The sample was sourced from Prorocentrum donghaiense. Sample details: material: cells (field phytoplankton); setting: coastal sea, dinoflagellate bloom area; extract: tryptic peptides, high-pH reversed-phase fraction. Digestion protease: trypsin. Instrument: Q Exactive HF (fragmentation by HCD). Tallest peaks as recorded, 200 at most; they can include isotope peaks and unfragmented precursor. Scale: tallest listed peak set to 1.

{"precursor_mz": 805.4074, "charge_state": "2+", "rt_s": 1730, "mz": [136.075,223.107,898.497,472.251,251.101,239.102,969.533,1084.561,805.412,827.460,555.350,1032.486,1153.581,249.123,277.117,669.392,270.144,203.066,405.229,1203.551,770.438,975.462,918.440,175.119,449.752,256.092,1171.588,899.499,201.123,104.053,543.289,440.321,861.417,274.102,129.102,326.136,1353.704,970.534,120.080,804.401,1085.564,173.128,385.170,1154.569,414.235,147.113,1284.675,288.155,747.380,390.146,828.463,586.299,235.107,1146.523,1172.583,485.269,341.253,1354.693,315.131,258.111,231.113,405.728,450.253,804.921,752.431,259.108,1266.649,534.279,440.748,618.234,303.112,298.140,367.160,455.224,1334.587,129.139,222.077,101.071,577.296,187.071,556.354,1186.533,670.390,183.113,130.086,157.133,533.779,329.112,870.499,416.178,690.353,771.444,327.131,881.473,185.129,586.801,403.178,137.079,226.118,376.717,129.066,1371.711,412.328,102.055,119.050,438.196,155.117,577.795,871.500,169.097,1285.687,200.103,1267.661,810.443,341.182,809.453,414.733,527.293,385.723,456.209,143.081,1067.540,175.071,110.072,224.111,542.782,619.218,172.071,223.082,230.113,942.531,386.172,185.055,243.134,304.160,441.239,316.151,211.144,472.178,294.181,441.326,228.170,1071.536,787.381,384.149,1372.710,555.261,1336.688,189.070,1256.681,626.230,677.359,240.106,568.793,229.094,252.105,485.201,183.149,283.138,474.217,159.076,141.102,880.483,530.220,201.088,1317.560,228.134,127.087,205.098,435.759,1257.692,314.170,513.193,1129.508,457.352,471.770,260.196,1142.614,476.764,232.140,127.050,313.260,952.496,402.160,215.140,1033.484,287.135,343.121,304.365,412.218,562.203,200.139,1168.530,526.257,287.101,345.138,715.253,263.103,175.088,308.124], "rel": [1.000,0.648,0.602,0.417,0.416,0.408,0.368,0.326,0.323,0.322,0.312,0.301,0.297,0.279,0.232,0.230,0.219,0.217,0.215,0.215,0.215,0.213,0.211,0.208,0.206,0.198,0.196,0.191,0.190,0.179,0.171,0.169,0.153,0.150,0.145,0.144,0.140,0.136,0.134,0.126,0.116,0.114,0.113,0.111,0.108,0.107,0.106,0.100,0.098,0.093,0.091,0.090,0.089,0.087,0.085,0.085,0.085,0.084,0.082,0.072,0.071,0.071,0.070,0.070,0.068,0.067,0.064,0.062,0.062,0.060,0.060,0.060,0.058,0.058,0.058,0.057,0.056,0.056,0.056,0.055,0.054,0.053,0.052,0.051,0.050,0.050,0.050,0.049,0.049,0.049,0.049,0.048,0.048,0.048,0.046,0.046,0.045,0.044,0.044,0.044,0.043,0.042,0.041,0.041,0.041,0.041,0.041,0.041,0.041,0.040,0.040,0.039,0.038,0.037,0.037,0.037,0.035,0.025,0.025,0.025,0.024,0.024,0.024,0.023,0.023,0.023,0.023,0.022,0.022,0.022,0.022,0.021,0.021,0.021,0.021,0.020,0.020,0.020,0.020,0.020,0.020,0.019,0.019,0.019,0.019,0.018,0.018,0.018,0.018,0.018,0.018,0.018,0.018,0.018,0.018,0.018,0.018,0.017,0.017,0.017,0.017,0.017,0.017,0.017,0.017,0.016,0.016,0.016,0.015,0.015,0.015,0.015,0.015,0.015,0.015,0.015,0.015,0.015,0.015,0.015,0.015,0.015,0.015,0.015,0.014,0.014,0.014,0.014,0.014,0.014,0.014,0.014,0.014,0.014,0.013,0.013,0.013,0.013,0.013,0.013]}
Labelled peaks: 136.075: Y immonium | 223.107: internal-SY-CO | 898.497: b9 | 251.101: internal-SY | 239.102: y2 | 969.533: b10 | 1084.561: b11 | 827.460: b8 | 555.350: b5 | 1153.581: b12-H2O | 669.392: b6 | 270.144: internal-SLS-H2O | 203.066: internal-DS | 405.229: b8-H2O^2 | 770.438: b7 | 449.752: b9^2 | 256.092: internal-ADS-H2O | 1171.588: b12 | 899.499: b9 isotope | 201.123: internal-SL | 440.321: b4 | 274.102: internal-ADS | 326.136: y3 | 1353.704: b14-H2O | 970.534: b10 isotope | 1085.564: b11 isotope | 173.128: internal-SL-CO | 1154.569: b12-NH3 | 414.235: b8^2 | 1284.675: b13 | 288.155: internal-SLS | 828.463: b8 isotope | 586.299: b12^2 | 1172.583: b12 isotope | 485.269: b10^2 | 341.253: b3 | 315.131: internal-GAAD | 405.728: b8-H2O^2 isotope | 450.253: b9^2 isotope | 752.431: b7-H2O | 534.279: b11-H2O^2 isotope | 440.748: b9-H2O^2 | 298.140: internal-DSL-H2O | 101.071: internal-GA-CO | 577.296: b12-H2O^2 | 187.071: internal-AD | 556.354: b5 isotope | 670.390: b6 isotope | 183.113: internal-SL-H2O | 533.779: b11-H2O^2 | 870.499: a9 | 771.444: b7 isotope | 881.473: b9-NH3 | 586.801: b12^2 isotope | 403.178: internal-DSLS | 137.079: Y immonium isotope | 129.066: internal-GA | 1371.711: b14 | 412.328: a4 | 577.795: b12-H2O^2 isotope | 871.500: a9 isotope | 1285.687: b13 isotope | 200.103: internal-GAA | 809.453: b8-H2O | 414.733: b8^2 isotope | 143.081: internal-AA | 1067.540: b11-NH3 | 175.071: internal-DS-CO | 224.111: internal-SY-CO isotope | 542.782: b11^2 | 230.113: internal-TGA | 185.055: internal-DS-H2O | 441.239: b9-NH3^2 | 316.151: internal-DSL | 211.144: b2-NH3 | 441.326: b4 isotope | 228.170: b2 | 1372.710: b14 isotope | 1256.681: a13 | 677.359: b14-H2O^2 | 240.106: y2 isotope | 252.105: internal-SY isotope | 159.076: internal-TG | 880.483: b9-H2O | 1257.692: a13 isotope | 313.260: a3 | 345.138: internal-AADS | 308.124: y3-H2O
Hits: {"KVLVDNTGAADSLSYG": "firm, 99%"}
Elemental formula: C69H112N18O26 | Precursor mass error: +0.5 ppm | Explained intensity: 62% | Backbone bonds with an ion: 13 of 15 | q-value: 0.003 | Measured neutral mass: 1608.800 Da | Cleavage: one end was not made by the enzyme | Residues whose order the peaks leave open: K1-V2, Y15-G16